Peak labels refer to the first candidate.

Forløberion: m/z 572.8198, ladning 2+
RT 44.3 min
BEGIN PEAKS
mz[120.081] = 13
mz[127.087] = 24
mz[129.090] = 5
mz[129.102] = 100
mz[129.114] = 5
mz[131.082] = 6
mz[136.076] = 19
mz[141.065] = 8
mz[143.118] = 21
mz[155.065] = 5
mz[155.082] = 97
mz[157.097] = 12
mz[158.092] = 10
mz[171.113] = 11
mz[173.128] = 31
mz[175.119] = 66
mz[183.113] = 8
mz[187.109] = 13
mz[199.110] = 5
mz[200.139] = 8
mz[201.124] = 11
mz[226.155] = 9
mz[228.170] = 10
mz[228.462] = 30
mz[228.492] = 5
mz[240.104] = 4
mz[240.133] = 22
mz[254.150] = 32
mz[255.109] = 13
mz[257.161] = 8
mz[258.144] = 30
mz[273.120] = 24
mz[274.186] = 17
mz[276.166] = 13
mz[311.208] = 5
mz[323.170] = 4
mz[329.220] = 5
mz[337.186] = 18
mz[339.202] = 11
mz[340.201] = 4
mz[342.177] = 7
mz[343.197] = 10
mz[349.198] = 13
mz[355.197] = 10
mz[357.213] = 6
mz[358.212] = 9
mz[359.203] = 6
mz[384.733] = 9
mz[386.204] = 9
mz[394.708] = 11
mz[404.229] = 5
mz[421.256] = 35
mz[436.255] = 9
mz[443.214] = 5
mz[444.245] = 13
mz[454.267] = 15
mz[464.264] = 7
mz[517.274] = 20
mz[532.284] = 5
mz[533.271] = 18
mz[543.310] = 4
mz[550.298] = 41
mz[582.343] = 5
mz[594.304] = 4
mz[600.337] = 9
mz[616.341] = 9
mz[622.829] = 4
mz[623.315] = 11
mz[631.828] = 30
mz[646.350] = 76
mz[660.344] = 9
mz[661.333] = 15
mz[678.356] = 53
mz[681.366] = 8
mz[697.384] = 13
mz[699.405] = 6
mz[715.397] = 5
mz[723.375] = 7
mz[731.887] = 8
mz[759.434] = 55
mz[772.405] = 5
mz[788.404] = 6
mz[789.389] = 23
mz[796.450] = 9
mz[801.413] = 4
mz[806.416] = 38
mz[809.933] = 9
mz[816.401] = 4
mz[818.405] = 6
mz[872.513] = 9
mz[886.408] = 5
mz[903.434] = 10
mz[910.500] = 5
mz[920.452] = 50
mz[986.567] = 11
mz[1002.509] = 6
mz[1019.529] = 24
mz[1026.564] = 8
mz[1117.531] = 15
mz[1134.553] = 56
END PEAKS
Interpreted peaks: y5 (646.350) | y1 (175.119) | y6 (759.434) | b3 (273.120) | y4 (533.271) | y2 (276.166) | b3-H2O (255.109) | y8 (986.567) | y1-NH3 (158.092) | b4 (386.204) | y7 (872.513) | a4 (358.212) | b2-H2O (141.065) | a2 (131.082) | imm R (129.114)
Ranked matches:
- GTNLIIQETR (near certain, 99%)
Mods: none
Elemental formula: C48H85N15O17
Monoisotopic mass: 1143.6248 Da
Precursor error: +0.2 ppm
Intensity explained: 20%
Bond coverage: 7 of 9
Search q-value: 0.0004
Source protein: Protein MCM10 homolog (MCM10, Q7L590)
Measured neutral mass: 1143.625 Da
Likely also present: PGVTVKDVNQQEFVR, 3+, precursor 572.64. Ions: b2 (155.082) | b3 (254.150) | y2 (274.186) | b4 (355.197) | y3 (421.256) | b5 (454.267) | y4 (550.298) | y5 (678.356) | b7 (697.384) | y6 (806.416) | b9 (910.500) | y7 (920.452) | y8 (1019.529) | y9 (1134.553)

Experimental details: Sample from Homo sapiens. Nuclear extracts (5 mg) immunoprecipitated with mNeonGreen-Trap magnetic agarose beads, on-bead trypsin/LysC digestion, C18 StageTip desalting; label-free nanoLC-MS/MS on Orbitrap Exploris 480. Sample conditions: strain: HEK-293T; material: nuclear extract; extract: mNeonGreen-Trap immunoprecipitation. Protein cleavage by trypsin. For these measurements the instrument was Orbitrap Exploris 480 and fragmentation was done by HCD.